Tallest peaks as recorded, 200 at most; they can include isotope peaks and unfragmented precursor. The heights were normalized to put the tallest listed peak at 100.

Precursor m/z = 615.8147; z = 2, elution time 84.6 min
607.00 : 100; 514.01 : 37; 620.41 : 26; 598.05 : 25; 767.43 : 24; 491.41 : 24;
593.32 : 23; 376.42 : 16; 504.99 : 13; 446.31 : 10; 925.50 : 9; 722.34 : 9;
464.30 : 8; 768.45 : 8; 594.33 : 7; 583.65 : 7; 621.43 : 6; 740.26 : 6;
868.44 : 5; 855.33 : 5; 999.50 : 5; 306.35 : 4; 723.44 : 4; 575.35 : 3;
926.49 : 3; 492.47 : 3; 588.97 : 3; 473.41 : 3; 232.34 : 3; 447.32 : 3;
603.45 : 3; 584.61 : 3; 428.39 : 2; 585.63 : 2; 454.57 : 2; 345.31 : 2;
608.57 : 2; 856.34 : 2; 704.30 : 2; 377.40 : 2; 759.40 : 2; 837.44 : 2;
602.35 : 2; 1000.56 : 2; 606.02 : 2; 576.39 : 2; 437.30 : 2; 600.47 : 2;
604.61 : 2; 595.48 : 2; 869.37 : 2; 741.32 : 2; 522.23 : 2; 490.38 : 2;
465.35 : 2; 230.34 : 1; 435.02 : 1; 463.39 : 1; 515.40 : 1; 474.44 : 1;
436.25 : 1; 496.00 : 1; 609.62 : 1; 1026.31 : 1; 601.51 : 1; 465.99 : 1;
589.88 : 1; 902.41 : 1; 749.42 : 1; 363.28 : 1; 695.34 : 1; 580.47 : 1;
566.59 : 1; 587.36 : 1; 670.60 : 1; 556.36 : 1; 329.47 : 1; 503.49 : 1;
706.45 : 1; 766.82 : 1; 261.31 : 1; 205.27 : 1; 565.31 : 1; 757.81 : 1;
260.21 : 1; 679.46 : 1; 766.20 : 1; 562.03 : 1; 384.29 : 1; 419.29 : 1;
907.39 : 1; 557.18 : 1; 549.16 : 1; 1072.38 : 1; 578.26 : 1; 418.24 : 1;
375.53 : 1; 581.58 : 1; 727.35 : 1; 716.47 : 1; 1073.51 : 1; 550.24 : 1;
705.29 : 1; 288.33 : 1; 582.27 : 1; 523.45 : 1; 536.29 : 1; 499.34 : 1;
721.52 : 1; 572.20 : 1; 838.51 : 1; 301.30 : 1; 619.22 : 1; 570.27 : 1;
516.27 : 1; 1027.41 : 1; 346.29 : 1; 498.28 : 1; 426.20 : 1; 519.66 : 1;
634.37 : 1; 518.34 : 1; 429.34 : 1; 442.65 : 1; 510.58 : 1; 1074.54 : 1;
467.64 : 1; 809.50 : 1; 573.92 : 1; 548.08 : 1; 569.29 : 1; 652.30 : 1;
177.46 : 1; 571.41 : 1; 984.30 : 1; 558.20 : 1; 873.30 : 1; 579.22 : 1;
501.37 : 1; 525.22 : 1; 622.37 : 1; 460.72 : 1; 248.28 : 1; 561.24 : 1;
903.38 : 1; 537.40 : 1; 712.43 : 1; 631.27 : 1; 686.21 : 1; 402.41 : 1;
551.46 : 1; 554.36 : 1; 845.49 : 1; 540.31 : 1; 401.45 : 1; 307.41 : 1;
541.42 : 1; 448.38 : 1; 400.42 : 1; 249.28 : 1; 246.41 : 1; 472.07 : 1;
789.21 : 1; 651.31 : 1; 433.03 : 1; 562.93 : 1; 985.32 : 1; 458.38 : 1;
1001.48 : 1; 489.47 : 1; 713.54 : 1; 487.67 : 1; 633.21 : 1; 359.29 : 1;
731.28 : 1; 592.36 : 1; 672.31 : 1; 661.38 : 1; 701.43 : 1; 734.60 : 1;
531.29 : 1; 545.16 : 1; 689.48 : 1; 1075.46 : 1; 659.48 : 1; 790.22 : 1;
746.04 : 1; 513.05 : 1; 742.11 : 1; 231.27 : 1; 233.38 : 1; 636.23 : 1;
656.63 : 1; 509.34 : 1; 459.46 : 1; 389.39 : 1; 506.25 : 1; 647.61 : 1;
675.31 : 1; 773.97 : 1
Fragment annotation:
y(1) +K[+229.1629] 376.42
y(2) +D 491.41
y(3) +E 620.41
y(4) +F 767.43
y(5) +T 868.44
y(6) +G 925.50
y(7)^2 +T 514.01
b(3) +GFT 306.35
b(5) +GT 464.30
b(7) +FE 740.26
b(8) +D 855.33
y(2)-H2O 473.41
y(3)-NH3 603.45
y(7)-H2O^2 504.99
b(4)-H2O 345.31
b(5)-H2O 446.31
b(6)-H2O 593.32
b(7)-H2O 722.34
precursor-H2O^2 607.00
y(1) 13C 377.40
b(5)-H2O 13C 447.32
b(5) 13C 465.35
y(2)-H2O 13C 474.44
y(2) 13C 492.47
b(6)-H2O 13C 594.33
y(3) 13C 621.43
b(7)-H2O 13C 723.44
b(7) 13C 741.32
y(4) 13C 768.45
b(8) 13C 856.34
y(5) 13C 869.37
y(6) 13C 926.49
Interpretation: GFTGTFEDK[+229.1629]
Chance of being right: 0.99
Molecular formula: C53[13C]4H84N11[15N]O18 | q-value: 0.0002 | Source protein: Platelet-derived growth factor receptor beta (Pdgfrb, P05622)

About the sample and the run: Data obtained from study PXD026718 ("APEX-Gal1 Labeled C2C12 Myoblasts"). The sample was obtained from Mus musculus. Experimental condition: strain: C2C12; material: myoblast cells; treatment: APEX-galectin-1 proximity labeling; extract: streptavidin enrichment of biotinylated proteins. Proteolysis was carried out with trypsin. Fragment spectra were generated by CID and measured on Orbitrap Fusion. Expect fragment mass errors of up to 0.5 m/z.